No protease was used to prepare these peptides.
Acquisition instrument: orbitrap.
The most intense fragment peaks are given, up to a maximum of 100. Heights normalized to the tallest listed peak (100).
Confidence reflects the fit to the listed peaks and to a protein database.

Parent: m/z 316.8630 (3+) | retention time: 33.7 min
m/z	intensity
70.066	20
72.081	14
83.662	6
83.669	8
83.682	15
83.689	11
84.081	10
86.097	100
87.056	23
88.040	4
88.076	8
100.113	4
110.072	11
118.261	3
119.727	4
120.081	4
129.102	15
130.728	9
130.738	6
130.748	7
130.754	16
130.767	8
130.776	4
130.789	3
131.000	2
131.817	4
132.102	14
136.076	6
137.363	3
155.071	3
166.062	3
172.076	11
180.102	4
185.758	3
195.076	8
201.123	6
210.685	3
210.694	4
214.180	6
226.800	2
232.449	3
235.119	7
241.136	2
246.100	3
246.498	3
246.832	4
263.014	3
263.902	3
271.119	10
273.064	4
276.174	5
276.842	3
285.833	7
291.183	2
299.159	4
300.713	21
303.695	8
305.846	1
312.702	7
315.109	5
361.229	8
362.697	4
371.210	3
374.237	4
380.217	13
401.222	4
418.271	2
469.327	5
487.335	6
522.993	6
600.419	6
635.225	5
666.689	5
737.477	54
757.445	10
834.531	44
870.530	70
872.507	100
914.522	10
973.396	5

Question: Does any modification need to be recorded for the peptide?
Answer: None to report.

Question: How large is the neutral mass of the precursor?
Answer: 947.567 Da. Working: subtract the proton mass 1.00728 from the m/z, then multiply by 3.

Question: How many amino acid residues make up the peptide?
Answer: 8 residues.

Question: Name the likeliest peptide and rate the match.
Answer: NPHLRAKL
Estimated probability: 99%

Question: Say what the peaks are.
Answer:
  70.066 immonium P
  84.081 immonium K-NH3
  86.097 immonium L/I
  87.056 a1
  110.072 immonium H
  132.102 y1
  195.076 b2-NH3
  246.498 y6+++
  300.713 y5++
  469.327 y4-H2O
  487.335 y4
  600.419 y5
  737.477 y6
  834.531 y7